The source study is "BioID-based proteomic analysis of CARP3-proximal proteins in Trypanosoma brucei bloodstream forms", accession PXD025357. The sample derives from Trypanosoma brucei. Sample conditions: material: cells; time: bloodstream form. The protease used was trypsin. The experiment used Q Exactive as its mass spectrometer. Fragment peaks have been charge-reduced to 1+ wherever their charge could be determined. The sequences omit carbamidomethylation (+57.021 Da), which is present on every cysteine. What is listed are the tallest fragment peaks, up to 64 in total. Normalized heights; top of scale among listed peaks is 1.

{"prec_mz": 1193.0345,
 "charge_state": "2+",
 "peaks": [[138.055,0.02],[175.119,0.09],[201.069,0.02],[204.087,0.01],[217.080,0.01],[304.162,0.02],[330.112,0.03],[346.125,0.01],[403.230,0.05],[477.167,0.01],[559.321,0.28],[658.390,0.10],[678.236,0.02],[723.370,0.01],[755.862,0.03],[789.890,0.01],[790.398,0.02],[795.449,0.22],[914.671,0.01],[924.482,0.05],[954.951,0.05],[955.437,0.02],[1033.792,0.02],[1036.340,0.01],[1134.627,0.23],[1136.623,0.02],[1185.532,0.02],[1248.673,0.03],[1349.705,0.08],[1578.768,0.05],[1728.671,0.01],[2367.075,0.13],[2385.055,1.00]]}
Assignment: MSEESGGEGGDTNPLEHVGVVER (99%)
Modified residues: none
Precursor error: -0.2 ppm
Species: Trypanosoma brucei
Observed mass: 2384.054 Da
Termini: one end was not made by the enzyme
Residues the ladder does not order: M1-E4, S5-G7, G9-D11, P14-L15, G19-V20
Marked peaks: 2385.055 (p+); 559.321 (y5+); 1134.627 (y10+); 795.449 (y7+); 658.390 (y6+); 175.119 (y1+); 1349.705 (y12+); 403.230 (y3+); 924.482 (y8+); 954.951 (y19++); 1578.768 (y15+); 1248.673 (y11+); 330.112 (b3-H2O+); 790.398 (y15++ iso1); 304.162 (y2+); 201.069 (b2-H2O+); 678.236 (b7+); 789.890 (y15++); 346.125 (int SEE); 1036.340 (b11+); 477.167 (b4+); 217.080 (int SE)